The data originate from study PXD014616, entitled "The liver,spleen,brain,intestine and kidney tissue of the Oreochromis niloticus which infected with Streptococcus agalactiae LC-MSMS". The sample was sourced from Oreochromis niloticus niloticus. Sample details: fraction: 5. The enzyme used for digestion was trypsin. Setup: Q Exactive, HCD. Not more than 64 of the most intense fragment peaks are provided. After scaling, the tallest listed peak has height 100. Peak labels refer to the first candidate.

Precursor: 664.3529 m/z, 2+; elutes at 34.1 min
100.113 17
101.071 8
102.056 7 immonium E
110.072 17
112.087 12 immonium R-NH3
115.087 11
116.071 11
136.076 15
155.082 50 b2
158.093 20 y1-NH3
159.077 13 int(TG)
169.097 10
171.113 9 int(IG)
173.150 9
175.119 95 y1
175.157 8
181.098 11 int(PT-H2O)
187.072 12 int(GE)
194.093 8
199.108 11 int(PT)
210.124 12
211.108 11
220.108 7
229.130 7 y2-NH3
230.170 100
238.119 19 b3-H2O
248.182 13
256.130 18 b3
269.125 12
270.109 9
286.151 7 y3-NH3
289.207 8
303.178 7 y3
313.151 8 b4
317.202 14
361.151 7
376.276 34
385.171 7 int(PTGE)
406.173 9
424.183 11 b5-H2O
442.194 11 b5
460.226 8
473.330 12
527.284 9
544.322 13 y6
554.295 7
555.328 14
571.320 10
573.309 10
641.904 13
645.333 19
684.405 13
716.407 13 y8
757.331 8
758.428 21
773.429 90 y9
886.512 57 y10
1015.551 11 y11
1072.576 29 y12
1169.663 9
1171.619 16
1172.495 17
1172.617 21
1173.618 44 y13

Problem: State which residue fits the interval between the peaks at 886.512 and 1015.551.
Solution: gap=129.039; residue=glutamate (E); residue mass=129.043

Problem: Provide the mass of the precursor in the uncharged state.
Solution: A neutral mass of 1326.691 Da follows from (m/z − 1.00728) × 2.

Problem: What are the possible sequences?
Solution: GPTGEIGATGLAGAR (0.99)

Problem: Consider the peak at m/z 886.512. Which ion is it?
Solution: mz=886.512; ion=y10; description=the last 10 residues (IGATGLAGAR), charge 1+

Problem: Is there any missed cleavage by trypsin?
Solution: None present.